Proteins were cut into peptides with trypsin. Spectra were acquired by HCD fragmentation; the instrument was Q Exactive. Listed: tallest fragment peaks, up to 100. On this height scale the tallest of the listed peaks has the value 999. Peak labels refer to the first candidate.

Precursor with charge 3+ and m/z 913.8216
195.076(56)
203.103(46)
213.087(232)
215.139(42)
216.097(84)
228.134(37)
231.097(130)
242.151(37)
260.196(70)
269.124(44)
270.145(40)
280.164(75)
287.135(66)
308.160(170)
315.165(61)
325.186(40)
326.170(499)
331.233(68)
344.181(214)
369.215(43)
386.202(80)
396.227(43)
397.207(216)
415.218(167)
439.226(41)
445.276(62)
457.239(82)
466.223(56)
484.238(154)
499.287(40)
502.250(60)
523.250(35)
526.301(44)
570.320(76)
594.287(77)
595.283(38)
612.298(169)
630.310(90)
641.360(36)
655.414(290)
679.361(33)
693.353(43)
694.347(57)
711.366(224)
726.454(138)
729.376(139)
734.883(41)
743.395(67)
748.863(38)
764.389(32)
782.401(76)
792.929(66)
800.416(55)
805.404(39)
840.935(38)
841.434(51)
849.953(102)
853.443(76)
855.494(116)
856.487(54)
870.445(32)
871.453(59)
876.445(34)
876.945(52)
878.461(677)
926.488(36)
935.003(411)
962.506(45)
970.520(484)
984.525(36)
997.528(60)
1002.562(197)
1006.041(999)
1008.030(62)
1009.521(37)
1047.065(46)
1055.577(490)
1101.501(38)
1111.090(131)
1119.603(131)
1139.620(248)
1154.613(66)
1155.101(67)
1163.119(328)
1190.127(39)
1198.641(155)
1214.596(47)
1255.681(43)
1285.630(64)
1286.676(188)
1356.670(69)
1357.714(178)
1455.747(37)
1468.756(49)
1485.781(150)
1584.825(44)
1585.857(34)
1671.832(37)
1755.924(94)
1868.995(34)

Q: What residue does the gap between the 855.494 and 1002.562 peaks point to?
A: The match is phenylalanine (F): gap 147.068, residue mass 147.068.

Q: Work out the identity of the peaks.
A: 260.20 -> y2+ | 331.23 -> y3+ | 445.28 -> y4+ | 655.41 -> y6+ | 726.45 -> y7+ | 855.49 -> y8+ | 1002.56 -> y9+ | 1139.62 -> y10+ | 1286.68 -> y11+ | 1357.71 -> y12+ | 679.36 -> y12++ | 1485.78 -> y13+ | 743.40 -> y13++ | 792.93 -> y14++ | 849.95 -> y15++ | 1755.92 -> y16+ | 878.46 -> y16++ | 1869.00 -> y17+ | 935.00 -> y17++ | 970.52 -> y18++ | 1006.04 -> y19++ | 1055.58 -> y20++ | 1119.60 -> y21++ | 1163.12 -> y22++ | 1198.64 -> y23++ | 231.10 -> b2+ | 344.18 -> b3+ | 415.22 -> b4+ | 502.25 -> b5+ | 630.31 -> b6+ | 729.38 -> b7+ | 800.42 -> b8+ | 871.45 -> b9+ | 984.53 -> b10+ | 1468.76 -> y13-NH3+ | 734.88 -> y13-NH3++ | 841.43 -> y15-NH3++ | 926.49 -> y17-NH3++ | 997.53 -> y19-NH3++ | 1047.07 -> y20-NH3++ | 1111.09 -> y21-NH3++ | 1154.61 -> y22-NH3++ | 1190.13 -> y23-NH3++ | 213.09 -> b2-H2O+ | 326.17 -> b3-H2O+ | 397.21 -> b4-H2O+ | 484.24 -> b5-H2O+ | 612.30 -> b6-H2O+ | 711.37 -> b7-H2O+ | 782.40 -> b8-H2O+ | 853.44 -> b9-H2O+ | 203.10 -> a2+ | 215.14 -> int TL | 216.10 -> int SQ | 228.13 -> int QV | 242.15 -> int VAA | 269.12 -> int ASQ-H2O | 287.14 -> int ASQ | 315.17 -> int SQV | 325.19 -> int PLN | 386.20 -> int ASQV

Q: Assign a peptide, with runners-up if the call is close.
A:
1) ETLASQVAALGNVQAFHFEAPLNALK - 99%

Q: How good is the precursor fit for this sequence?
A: The calculated m/z is 913.8203, so the error is +1.4 ppm.

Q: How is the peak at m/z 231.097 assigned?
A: Peak m/z 231.097 -> b2+: the first 2 residues (ET), charge 1+.